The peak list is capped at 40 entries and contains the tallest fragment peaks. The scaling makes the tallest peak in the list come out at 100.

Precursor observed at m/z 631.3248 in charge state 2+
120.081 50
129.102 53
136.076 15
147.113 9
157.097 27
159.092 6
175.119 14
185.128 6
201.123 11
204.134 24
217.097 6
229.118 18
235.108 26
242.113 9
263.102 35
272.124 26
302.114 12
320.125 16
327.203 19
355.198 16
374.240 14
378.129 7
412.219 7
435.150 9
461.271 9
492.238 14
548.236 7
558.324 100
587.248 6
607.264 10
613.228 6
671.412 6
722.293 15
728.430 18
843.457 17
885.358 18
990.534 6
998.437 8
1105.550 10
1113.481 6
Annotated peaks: 147.113 is y1 +K, 204.134 is y2 +G, 374.240 is y4 +GI, 461.271 is y5 +S, 558.324 is y6 +P, 671.412 is y7 +L, 728.430 is y8 +G, 843.457 is y9 +D, 990.534 is y10 +F, 1105.550 is y11 +D, 157.097 is b1 +(carb)-L, 272.124 is b2 +D, 327.203 is y7-H2O++, 129.102 is a1, 235.108 is internal DF-CO, 242.113 is internal PSG, 263.102 is internal DF, 320.125 is internal FDG, 355.198 is internal GLPS, 378.129 is internal DFD, 412.219 is internal PSGIG, 435.150 is internal DFDG, 120.081 is immonium F
Peptide call: (carb)-LDFDGLPSGIGK, 99%
Modifications: carbamylation on the N-terminus
Chemical formula: C56H88N14O19
Precursor error: +0.0 ppm
Matched intensity: 74%
Protein match: Protein flightless-1 homolog (FLII, Q13045)
Organism: Homo sapiens

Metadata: Sample organism: Homo sapiens. Recorded for this sample: clinical group: histologically normal; time: adult; material: monocytes; extract: basic reversed-phase peptide fractionation; method: basic reversed-phase fractionation, LTQ Orbitrap Elite; fraction: 14. The peptides result from digestion with trypsin. Fragmentation type: HCD.